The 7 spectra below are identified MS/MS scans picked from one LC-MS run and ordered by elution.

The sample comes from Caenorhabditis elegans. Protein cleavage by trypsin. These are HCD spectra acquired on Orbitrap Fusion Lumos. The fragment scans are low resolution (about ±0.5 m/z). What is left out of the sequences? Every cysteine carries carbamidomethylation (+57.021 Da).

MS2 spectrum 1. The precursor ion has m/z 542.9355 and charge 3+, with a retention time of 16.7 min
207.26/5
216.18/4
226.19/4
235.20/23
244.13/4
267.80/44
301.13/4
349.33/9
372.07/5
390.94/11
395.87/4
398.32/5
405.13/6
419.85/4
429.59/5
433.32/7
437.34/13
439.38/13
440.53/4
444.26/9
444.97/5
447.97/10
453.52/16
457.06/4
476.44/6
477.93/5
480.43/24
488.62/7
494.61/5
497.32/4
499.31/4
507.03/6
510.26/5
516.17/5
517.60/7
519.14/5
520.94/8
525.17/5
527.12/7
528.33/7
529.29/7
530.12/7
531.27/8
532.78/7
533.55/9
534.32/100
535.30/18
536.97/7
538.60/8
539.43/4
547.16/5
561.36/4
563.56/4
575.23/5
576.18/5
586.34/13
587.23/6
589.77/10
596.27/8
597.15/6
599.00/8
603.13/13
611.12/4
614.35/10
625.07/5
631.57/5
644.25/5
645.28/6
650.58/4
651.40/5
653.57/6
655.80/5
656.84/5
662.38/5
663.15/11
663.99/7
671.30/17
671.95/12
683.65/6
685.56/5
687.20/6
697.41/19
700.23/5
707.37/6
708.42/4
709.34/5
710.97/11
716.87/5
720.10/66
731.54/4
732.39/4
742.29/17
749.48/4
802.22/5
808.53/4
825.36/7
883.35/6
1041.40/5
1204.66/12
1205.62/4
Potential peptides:
- STPHYTDKYPYVR (very high)
Modified residues: none
Error: +0.5 ppm
Organism: Caenorhabditis elegans
Residues whose order the peaks leave open: S1-T2, T6-K8, Y11-R13
Assignments: 267.80 -> y_4^2+, 349.33 -> y_5^2+, 437.34 -> y_3, 447.97 -> y_10^3+, 480.43 -> y_11^3+, 534.32 -> y_4, 535.30 -> y_4 isotope, 586.34 -> b_5, 587.23 -> b_5 isotope, 596.27 -> b_10^2+, 603.13 -> y_9^2+, 671.30 -> y_10^2+, 697.41 -> y_5, 710.97 -> y_11-H2O^2+, 720.10 -> y_11^2+, 1204.66 -> y_9, 1205.62 -> y_9 isotope

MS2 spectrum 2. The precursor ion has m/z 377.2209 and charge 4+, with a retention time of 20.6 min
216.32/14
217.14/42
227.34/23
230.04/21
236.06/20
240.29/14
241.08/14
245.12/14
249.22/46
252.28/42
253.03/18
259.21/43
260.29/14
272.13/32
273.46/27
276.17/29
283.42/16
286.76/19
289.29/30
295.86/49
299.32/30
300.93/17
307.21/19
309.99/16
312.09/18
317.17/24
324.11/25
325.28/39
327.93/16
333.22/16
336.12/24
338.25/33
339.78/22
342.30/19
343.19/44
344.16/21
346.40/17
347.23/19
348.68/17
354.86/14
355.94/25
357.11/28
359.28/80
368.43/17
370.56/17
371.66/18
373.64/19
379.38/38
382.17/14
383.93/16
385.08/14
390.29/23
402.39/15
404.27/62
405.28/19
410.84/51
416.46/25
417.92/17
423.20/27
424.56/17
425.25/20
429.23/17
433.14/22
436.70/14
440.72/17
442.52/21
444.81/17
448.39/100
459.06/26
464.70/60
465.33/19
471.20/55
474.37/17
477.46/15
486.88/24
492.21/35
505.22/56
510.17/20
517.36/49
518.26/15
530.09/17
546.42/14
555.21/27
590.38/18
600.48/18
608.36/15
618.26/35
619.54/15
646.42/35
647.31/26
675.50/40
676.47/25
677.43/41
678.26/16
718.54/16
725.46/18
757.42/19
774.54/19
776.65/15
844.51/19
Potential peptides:
- YIREVGLGFKAPR (very high)
Modified residues: none
Error: +2.0 ppm
Organism: Caenorhabditis elegans
Residues whose order the peaks leave open: E4-V5, G6-L7, P12-R13
Assignments: 217.14 -> b_3^2+, 249.22 -> a_2, 272.13 -> y_2, 338.25 -> y_6^2+, 343.19 -> y_3, 410.84 -> y_11^3+, 416.46 -> b_7^2+, 423.20 -> y_8^2+, 433.14 -> b_3, 444.81 -> b_8^2+ or b_12^3+, 448.39 -> y_12^3+, 471.20 -> y_4, 618.26 -> y_5, 675.50 -> y_6

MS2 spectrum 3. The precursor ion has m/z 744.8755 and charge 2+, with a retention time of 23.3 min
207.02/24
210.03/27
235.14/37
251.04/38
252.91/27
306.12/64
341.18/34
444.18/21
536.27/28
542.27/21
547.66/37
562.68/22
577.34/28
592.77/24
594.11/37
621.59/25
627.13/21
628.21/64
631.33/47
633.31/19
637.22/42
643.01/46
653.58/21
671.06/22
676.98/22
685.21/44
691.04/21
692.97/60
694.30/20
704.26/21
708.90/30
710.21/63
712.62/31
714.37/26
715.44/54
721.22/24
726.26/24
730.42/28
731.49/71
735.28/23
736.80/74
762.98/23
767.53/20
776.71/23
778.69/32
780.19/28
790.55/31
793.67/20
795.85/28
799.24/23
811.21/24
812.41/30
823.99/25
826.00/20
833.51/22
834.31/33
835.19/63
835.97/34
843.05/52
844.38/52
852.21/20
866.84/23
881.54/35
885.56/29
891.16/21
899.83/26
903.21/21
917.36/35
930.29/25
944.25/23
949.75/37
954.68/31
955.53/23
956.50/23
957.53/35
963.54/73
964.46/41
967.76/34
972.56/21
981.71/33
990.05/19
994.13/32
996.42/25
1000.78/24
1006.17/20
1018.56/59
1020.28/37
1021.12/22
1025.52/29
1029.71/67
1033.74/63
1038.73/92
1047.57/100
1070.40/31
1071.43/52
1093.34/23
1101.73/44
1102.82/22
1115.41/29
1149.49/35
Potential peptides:
- AYALNIEHDISSR (high)
Modified residues: none
Error: -0.3 ppm
Organism: Caenorhabditis elegans
Residues whose order the peaks leave open: A1-Y2, I6-E7, D9-R13
Assignments: 207.02 -> a_2, 235.14 -> b_2, 306.12 -> b_3, 577.34 -> y_5, 714.37 -> y_6, 956.50 -> y_8, 1070.40 -> y_9

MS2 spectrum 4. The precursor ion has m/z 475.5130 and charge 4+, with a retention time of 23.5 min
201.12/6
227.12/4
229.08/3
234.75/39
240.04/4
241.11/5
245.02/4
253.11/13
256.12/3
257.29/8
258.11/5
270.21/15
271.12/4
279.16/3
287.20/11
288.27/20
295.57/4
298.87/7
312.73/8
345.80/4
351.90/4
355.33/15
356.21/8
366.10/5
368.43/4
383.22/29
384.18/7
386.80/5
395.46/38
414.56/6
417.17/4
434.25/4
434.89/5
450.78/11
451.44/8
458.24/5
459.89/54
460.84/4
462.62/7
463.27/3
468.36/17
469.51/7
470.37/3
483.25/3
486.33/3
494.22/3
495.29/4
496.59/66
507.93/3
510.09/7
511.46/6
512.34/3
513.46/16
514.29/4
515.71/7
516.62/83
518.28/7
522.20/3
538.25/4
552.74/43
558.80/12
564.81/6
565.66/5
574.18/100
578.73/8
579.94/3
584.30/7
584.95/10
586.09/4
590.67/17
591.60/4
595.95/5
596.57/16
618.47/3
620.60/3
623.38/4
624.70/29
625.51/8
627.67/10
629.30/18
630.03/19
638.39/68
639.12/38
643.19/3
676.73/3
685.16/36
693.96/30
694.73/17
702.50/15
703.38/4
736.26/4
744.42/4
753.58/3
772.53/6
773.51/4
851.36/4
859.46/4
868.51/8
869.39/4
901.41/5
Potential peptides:
- IRLLQEDLESERELR (very high)
Modified residues: none
Error: +0.4 ppm
Organism: Caenorhabditis elegans
Residues whose order the peaks leave open: I1-R2, S10-E11, R12-E13, L14-R15
Assignments: 270.21 -> b_2, 287.20 -> y_4^2+, 288.27 -> y_2, 355.33 -> a_3, 383.22 -> b_3 or y_9^3+, 395.46 -> y_6^2+, 450.78 -> y_7-H2O^2+, 459.89 -> y_7^2+, 496.59 -> b_4, 516.62 -> y_8^2+, 574.18 -> y_9^2+, 638.39 -> y_10^2+, 702.50 -> y_5 or y_11^2+, 753.58 -> b_6, 868.51 -> b_7, 869.39 -> b_7 isotope

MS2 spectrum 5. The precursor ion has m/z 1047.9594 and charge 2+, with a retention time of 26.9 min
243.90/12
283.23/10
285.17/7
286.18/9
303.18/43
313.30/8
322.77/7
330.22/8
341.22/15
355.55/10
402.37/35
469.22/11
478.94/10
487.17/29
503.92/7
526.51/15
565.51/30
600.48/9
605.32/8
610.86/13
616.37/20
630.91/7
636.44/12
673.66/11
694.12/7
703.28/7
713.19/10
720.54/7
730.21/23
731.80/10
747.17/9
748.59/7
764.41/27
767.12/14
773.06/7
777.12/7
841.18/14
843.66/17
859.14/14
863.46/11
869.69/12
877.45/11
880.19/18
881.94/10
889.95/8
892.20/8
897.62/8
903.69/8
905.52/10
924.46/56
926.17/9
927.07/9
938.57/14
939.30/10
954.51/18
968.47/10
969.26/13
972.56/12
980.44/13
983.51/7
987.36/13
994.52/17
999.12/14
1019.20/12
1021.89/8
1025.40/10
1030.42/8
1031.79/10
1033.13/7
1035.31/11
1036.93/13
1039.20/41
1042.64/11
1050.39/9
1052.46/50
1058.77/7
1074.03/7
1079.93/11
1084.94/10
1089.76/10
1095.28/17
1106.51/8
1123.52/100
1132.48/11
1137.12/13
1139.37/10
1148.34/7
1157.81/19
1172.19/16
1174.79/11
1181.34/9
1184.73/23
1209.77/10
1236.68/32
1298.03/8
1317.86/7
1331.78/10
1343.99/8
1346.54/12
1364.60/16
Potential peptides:
- (+42.01)-SGGNEEDQLAQCQAYVQR (very high)
Modified residues: acetylation on the N-terminus
Error: -1.4 ppm
Organism: Caenorhabditis elegans
Residues whose order the peaks leave open: G2-E5, A14-Y15, Q17-R18
Assignments: 285.17 -> y_2-H2O, 286.18 -> y_2-NH3, 303.18 -> y_2, 330.22 -> a_4, 402.37 -> y_3, 469.22 -> b_5-H2O, 487.17 -> b_5, 616.37 -> b_6, 636.44 -> y_5, 703.28 -> a_7, 713.19 -> b_7-H2O, 764.41 -> y_6, 924.46 -> y_7, 983.51 -> y_17^2+, 1025.40 -> b_10-H2O, 1039.20 -> prec-H2O^2+, 1052.46 -> y_8, 1106.51 -> y_9-NH3, 1123.52 -> y_9, 1236.68 -> y_10, 1364.60 -> y_11

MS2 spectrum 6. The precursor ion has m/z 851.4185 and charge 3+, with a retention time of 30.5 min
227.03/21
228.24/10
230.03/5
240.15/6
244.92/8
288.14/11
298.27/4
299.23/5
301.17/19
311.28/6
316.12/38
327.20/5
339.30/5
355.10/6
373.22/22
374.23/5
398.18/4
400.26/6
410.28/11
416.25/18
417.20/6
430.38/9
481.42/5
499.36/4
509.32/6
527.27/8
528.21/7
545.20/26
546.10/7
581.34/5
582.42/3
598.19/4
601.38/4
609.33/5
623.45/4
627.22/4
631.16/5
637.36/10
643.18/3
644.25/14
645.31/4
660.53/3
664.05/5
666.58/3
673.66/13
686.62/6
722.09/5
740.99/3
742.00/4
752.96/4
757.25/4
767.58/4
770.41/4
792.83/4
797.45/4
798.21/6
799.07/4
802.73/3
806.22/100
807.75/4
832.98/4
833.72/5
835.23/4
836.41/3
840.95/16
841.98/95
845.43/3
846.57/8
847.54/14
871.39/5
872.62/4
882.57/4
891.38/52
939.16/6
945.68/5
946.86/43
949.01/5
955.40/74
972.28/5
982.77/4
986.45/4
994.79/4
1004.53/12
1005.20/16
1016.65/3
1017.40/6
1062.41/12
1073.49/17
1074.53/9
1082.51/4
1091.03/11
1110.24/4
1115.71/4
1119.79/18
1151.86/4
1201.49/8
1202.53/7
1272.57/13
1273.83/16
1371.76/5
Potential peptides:
- (+42.01)-SDAGGDVQVAPAAVAQGPMDKEGALR (very high)
Modified residues: acetylation on the N-terminus
Error: +0.0 ppm
Organism: Caenorhabditis elegans
Residues whose order the peaks leave open: S1-D2, D6-V7, P11-A13, P18-D20, K21-E22, G23-R26
Assignments: 227.03 -> b_2-H2O, 244.92 -> b_2, 288.14 -> y_2 or a_3, 316.12 -> b_3, 355.10 -> b_4-H2O, 373.22 -> b_4, 374.23 -> b_4 isotope, 416.25 -> y_4, 417.20 -> y_4 isotope, 430.38 -> b_5, 545.20 -> y_5 or b_6, 644.25 -> b_7, 645.31 -> b_7 isotope, 673.66 -> y_6, 806.22 -> y_16^2+, 871.39 -> b_9, 891.38 -> y_18^2+, 955.40 -> y_19^2+, 1004.53 -> b_21^2+ or y_20^2+, 1016.65 -> y_9, 1062.41 -> y_21^2+, 1073.49 -> y_10, 1074.53 -> y_10 isotope, 1091.03 -> y_22^2+, 1201.49 -> y_11, 1202.53 -> y_11 isotope, 1272.57 -> y_12, 1371.76 -> y_13

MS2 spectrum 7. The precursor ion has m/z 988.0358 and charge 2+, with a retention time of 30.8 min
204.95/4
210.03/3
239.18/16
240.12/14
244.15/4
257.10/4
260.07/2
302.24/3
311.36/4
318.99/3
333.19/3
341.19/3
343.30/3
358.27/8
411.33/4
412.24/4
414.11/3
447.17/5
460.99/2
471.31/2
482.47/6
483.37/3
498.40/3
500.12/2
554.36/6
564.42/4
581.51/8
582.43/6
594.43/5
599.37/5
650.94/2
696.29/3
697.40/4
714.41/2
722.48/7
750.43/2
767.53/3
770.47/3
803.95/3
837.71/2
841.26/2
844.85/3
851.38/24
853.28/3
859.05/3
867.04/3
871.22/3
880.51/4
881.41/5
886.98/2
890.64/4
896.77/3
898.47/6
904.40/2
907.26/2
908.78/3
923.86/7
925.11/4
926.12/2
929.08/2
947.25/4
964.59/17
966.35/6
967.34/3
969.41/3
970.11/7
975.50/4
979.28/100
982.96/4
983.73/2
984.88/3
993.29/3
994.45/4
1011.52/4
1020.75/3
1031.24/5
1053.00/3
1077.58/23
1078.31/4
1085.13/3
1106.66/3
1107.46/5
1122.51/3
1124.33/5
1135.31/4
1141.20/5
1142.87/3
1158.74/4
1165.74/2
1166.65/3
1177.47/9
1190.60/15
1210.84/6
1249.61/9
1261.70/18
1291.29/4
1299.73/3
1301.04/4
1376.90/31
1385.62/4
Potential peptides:
- QKTAAVDALLIEQFNTGR (very high)
Modified residues: none
Error: +1.8 ppm
Organism: Caenorhabditis elegans
Residues whose order the peaks leave open: Q1-K2, A4-V6, T16-R18
Assignments: 239.18 -> b_2-H2O, 257.10 -> b_2, 333.19 -> y_3, 341.19 -> b_3-NH3, 358.27 -> b_3, 411.33 -> b_4-H2O, 412.24 -> b_4-NH3, 447.17 -> y_4, 594.43 -> y_5, 599.37 -> b_6, 696.29 -> b_7-H2O, 697.40 -> b_7-NH3, 714.41 -> b_7, 722.48 -> y_6, 767.53 -> b_8-H2O, 851.38 -> y_7, 880.51 -> b_9-H2O, 881.41 -> b_9-NH3, 898.47 -> b_9, 964.59 -> y_8, 979.28 -> prec-H2O^2+, 1011.52 -> b_10, 1077.58 -> y_9, 1106.66 -> b_11-H2O, 1190.60 -> y_10, 1261.70 -> y_11, 1376.90 -> y_12